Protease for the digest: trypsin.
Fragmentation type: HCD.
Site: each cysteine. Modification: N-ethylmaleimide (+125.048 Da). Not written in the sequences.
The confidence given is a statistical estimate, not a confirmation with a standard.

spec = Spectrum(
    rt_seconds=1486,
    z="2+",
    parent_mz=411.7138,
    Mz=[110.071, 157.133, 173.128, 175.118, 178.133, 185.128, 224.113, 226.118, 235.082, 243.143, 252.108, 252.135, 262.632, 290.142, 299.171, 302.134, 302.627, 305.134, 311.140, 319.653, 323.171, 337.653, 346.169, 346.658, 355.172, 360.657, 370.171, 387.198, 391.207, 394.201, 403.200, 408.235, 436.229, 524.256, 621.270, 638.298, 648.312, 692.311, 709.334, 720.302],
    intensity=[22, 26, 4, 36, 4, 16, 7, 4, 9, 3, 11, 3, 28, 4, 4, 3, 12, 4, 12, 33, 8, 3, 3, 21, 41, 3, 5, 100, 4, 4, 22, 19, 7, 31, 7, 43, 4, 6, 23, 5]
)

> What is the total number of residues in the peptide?
Length: 7 residues.

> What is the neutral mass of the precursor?
Taking the proton mass 1.00728 off the m/z and then multiplying by 2 gives 821.413 Da.

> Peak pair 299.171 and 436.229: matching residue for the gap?
Taking the difference yields 137.058, in agreement with histidine (H), residue mass 137.059.

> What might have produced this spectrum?
LANHPDR
Confidence: almost certain
Alternatives: nothing close

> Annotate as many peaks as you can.
y(1) = 175.118, y(2) = 290.142, y(3) = 387.198, y(4) = 524.256, y(4)++ = 262.632, y(5) = 638.298, y(5)++ = 319.653, y(6) = 709.334, y(6)++ = 355.172, b(2) = 185.128, b(3) = 299.171, b(4) = 436.229, b(6) = 648.312, y(3)-NH3 = 370.171, y(5)-NH3 = 621.270, y(5)-NH3++ = 311.140, y(6)-NH3 = 692.311, y(6)-H2O++ = 346.169, y(6)-NH3++ = 346.658, a(2) = 157.133, a(4) = 408.235, parent-NH3++ = 403.200, int(NH-CO) = 224.113, int(NH) = 252.108, immonium H = 110.071